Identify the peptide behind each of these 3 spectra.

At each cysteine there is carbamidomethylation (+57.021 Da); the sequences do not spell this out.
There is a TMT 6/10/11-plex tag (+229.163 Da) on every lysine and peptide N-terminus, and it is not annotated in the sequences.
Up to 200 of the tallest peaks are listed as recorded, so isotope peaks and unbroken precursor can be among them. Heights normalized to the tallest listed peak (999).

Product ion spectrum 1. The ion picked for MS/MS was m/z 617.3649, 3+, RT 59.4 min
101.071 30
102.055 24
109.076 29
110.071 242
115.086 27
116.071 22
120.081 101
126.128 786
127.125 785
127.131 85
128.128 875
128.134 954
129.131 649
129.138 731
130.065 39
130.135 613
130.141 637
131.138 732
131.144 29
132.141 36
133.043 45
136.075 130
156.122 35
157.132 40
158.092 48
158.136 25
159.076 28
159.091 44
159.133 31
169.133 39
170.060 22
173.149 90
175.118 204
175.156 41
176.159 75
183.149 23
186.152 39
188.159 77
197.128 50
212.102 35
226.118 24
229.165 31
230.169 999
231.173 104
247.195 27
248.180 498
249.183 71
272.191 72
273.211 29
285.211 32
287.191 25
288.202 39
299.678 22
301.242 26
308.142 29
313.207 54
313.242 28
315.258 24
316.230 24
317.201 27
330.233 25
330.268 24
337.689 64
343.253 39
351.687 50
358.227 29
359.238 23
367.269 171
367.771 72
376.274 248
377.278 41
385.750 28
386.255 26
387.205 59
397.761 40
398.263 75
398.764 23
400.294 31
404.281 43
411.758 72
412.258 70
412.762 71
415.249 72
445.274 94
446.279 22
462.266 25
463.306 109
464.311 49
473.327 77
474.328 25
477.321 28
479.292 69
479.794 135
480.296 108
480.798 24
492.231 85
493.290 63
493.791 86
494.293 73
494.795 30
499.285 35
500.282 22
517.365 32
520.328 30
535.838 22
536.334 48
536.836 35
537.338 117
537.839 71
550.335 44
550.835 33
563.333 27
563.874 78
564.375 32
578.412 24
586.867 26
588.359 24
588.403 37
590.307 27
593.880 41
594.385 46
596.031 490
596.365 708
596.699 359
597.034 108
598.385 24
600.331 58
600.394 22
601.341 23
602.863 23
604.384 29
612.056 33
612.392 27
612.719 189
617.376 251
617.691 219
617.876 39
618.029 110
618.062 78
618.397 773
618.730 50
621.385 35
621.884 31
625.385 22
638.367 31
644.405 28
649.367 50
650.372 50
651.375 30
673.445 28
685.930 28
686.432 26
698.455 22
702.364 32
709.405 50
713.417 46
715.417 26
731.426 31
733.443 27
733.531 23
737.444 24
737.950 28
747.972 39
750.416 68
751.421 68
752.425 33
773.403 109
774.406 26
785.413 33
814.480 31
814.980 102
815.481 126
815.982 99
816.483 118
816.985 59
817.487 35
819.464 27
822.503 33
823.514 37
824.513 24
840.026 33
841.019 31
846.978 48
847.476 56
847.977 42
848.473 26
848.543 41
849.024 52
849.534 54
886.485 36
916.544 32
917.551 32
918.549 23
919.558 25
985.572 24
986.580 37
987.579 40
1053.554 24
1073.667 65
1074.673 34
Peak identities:
| m/z | ion |
|---|---|
| 376.274 | y1 +K |
| 733.531 | y2 +K |
| 367.269 | y2^2 |
| 1073.667 | y5 +PQD |
| 537.338 | y5^2 |
| 593.880 | y6^2 +L |
| 644.405 | y7^2 +T |
| 737.444 | y8^2 +W |
| 499.285 | b2-CH4SO |
| 600.331 | b3-CH4SO |
| 713.417 | b4-CH4SO |
| 1053.554 | b7-CH4SO |
| 596.031 | p-CH4SO^3 |
| 101.071 | Imm-Q |
| 159.091 | Imm-W |
| 230.169 | tag ion |
| 126.128 | tag reporter |
| 127.125 | tag reporter |
| 127.131 | tag reporter |
| 128.128 | tag reporter |
| 128.134 | tag reporter |
| 129.131 | tag reporter |
| 129.138 | tag reporter |
| 130.135 | tag reporter |
| 130.141 | tag reporter |
| 131.138 | tag reporter |
| 131.144 | tag reporter |
| 132.141 | tag reporter M+1 |
| 231.173 | tag ion M+1 |
| 367.771 | y2^2 M+1 |
| 377.278 | y1 M+1 |
| 537.839 | y5^2 M+1 |
| 594.385 | y6^2 M+1 |
| 596.365 | p-CH4SO^3 M+1 |
| 596.699 | p-CH4SO^3 M+2 |
| 597.034 | p-CH4SO^3 M+3 |
| 737.950 | y8^2 M+1 |
| 1074.673 | y5 M+1 |
Candidate: M(+15.99)WTLPQDKK [90%]
Bond coverage: 6 of 8; Stretches of unproven order: P5-D7

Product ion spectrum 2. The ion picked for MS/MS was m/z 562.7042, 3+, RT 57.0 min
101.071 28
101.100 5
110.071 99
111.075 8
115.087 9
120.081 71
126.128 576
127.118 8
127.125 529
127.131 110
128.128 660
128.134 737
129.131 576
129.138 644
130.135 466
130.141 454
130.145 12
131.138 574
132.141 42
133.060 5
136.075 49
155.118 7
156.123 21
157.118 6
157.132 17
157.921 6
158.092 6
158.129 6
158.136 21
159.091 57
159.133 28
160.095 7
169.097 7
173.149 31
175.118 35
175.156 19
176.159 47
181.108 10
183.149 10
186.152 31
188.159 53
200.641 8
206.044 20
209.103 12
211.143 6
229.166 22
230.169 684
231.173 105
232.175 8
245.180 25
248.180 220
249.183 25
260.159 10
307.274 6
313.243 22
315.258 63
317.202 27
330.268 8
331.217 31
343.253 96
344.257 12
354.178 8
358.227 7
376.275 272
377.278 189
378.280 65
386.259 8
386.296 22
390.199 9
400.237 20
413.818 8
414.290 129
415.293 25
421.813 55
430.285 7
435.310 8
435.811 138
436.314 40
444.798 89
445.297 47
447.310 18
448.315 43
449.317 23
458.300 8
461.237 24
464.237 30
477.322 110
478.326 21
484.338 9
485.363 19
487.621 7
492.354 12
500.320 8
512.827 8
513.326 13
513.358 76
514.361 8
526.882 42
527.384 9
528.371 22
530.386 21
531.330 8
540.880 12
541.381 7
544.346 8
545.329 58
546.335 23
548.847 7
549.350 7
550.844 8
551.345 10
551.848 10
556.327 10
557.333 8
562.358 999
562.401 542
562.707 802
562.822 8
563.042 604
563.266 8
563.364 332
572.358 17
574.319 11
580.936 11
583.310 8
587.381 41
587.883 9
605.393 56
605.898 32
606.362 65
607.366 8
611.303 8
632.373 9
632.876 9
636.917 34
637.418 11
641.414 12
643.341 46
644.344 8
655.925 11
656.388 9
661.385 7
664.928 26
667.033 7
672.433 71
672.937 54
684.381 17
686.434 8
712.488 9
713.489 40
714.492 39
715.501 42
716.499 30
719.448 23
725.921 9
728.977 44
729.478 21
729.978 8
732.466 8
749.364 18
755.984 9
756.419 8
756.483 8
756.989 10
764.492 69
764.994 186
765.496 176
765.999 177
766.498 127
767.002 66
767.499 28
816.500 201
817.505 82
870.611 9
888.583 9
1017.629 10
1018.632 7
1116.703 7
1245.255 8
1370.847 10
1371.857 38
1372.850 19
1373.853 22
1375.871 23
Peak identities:
| m/z | ion |
|---|---|
| 376.275 | y1 +K |
| 477.322 | y2 +T |
| 606.362 | y3 +E |
| 719.448 | y4 +I |
| 816.500 | y5 +P |
| 587.381 | y6^2 +K |
| 636.917 | y7^2 +V |
| 672.433 | y8^2 +A |
| 343.253 | b1 +L |
| 414.290 | b2 +A |
| 513.358 | b3 +V |
| 870.611 | b4 +K |
| 435.811 | b4^2 |
| 484.338 | b5^2 +P |
| 540.880 | b6^2 +I |
| 655.925 | b8^2 +ET |
| 400.237 | y5-NH3^2 |
| 315.258 | a1 |
| 386.296 | a2 |
| 485.363 | a3 |
| 562.707 | p^3 |
| 528.371 | internal AVK |
| 230.169 | tag ion |
| 126.128 | tag reporter |
| 127.125 | tag reporter |
| 127.131 | tag reporter |
| 128.128 | tag reporter |
| 128.134 | tag reporter |
| 129.131 | tag reporter |
| 129.138 | tag reporter |
| 130.135 | tag reporter |
| 130.141 | tag reporter |
| 130.145 | tag reporter |
| 131.138 | tag reporter |
| 132.141 | tag reporter M+1 |
| 231.173 | tag ion M+1 |
| 232.175 | tag ion M+2 |
| 344.257 | b1 M+1 |
| 415.293 | b2 M+1 |
| 436.314 | b4^2 M+1 |
| 478.326 | y2 M+1 |
| 514.361 | b3 M+1 |
| 541.381 | b6^2 M+1 |
| 563.042 | p^3 M+1 |
| 587.883 | y6^2 M+1 |
| 607.366 | y3 M+1 |
| 637.418 | y7^2 M+1 |
| 672.937 | y8^2 M+1 |
| 817.505 | y5 M+1 |
Candidate: LAVKPIETK [99%]
Bond coverage: 8 of 8; Stretches of unproven order: none

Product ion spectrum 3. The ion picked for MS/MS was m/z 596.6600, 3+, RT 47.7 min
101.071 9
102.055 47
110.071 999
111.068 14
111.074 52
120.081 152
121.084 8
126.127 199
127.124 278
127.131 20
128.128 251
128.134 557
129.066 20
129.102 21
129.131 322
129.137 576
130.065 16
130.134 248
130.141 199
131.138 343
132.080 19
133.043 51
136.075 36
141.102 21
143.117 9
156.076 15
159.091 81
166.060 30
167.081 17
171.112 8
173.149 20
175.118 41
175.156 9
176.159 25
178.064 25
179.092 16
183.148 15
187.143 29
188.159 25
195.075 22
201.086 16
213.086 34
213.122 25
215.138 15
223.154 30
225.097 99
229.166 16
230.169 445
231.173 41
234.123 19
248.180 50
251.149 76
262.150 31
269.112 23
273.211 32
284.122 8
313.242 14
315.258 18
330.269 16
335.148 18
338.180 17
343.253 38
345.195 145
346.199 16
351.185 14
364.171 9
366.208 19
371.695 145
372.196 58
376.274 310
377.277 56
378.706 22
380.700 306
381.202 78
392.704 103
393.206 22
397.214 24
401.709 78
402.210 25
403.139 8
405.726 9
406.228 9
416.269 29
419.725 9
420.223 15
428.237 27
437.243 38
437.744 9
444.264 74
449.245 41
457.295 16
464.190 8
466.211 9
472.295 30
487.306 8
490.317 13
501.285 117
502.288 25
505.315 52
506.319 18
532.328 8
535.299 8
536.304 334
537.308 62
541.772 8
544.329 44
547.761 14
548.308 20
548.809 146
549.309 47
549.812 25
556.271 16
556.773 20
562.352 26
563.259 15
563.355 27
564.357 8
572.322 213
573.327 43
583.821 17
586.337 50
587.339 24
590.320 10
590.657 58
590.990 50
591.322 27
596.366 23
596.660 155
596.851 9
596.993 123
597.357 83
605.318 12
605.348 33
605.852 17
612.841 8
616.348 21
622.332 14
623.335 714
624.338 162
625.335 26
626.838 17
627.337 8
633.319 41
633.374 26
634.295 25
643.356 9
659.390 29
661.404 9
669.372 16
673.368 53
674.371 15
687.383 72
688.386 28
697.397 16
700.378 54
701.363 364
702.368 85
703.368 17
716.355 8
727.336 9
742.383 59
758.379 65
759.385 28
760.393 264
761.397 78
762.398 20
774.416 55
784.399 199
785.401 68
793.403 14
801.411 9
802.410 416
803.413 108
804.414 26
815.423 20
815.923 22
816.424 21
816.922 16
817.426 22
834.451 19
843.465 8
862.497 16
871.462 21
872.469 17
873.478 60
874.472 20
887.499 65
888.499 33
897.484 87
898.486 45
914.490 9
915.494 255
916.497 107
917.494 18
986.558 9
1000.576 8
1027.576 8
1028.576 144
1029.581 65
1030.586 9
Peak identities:
| m/z | ion |
|---|---|
| 376.274 | y1 +K |
| 536.304 | y2 +C |
| 623.335 | y3 +S |
| 760.393 | y4 +H |
| 380.700 | y4^2 |
| 873.478 | y5 +L |
| 437.243 | y5^2 |
| 986.558 | y6 +L |
| 345.195 | b1 +D |
| 444.264 | b2 +V |
| 501.285 | b3 +G |
| 572.322 | b4 +A |
| 701.363 | b5 +E |
| 802.410 | b6 +T |
| 915.494 | b7 +L |
| 1028.576 | b8 +L |
| 626.838 | b10^2 +HS |
| 742.383 | y4-H2O |
| 371.695 | y4-H2O^2 |
| 428.237 | y5-H2O^2 |
| 535.299 | y7-H2O^2 |
| 784.399 | b6-H2O |
| 897.484 | b7-H2O |
| 416.269 | a2 |
| 544.329 | a4 |
| 673.368 | a5 |
| 774.416 | a6 |
| 887.499 | a7 |
| 590.657 | p-H2O^3 |
| 596.660 | p^3 |
| 101.071 | internal GA-CO |
| 129.066 | internal GA |
| 187.143 | internal TL-CO |
| 201.086 | internal AE |
| 215.138 | internal TL |
| 223.154 | internal LH-CO |
| 225.097 | internal HS |
| 251.149 | internal LH |
| 338.180 | internal LHS |
| 102.055 | Imm-E |
| 110.071 | Imm-H |
| 133.043 | Imm-C(cam) |
| 230.169 | tag ion |
| 126.127 | tag reporter |
| 127.124 | tag reporter |
| 127.131 | tag reporter |
| 128.128 | tag reporter |
| 128.134 | tag reporter |
| 129.131 | tag reporter |
| 129.137 | tag reporter |
| 130.134 | tag reporter |
| 130.141 | tag reporter |
| 131.138 | tag reporter |
| 111.074 | Imm-H M+1 |
| 231.173 | tag ion M+1 |
| 346.199 | b1 M+1 |
| 372.196 | y4-H2O^2 M+1 |
| 377.277 | y1 M+1 |
| 381.202 | y4^2 M+1 |
| 437.744 | y5^2 M+1 |
| 502.288 | b3 M+1 |
| 537.308 | y2 M+1 |
| 573.327 | b4 M+1 |
| 590.990 | p-H2O^3 M+1 |
| 591.322 | p-H2O^3 M+2 |
| 596.993 | p^3 M+1 |
| 624.338 | y3 M+1 |
| 627.337 | b10^2 M+1 |
| 674.371 | a5 M+1 |
| 702.368 | b5 M+1 |
| 703.368 | b5 M+2 |
| 761.397 | y4 M+1 |
| 762.398 | y4 M+2 |
| 785.401 | b6-H2O M+1 |
| 803.413 | b6 M+1 |
| 804.414 | b6 M+2 |
| 888.499 | a7 M+1 |
| 898.486 | b7-H2O M+1 |
| 916.497 | b7 M+1 |
| 917.494 | b7 M+2 |
| 1029.581 | b8 M+1 |
| 1030.586 | b8 M+2 |
Candidate: DVGAETLLHSCK [99%]
Bond coverage: 11 of 11; Stretches of unproven order: none

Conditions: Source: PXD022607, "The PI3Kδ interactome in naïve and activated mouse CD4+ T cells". The sample material stems from Mus musculus. The digest was prepared with trypsin. The instrument in this experiment was Q Exactive Plus; ions were fragmented by HCD.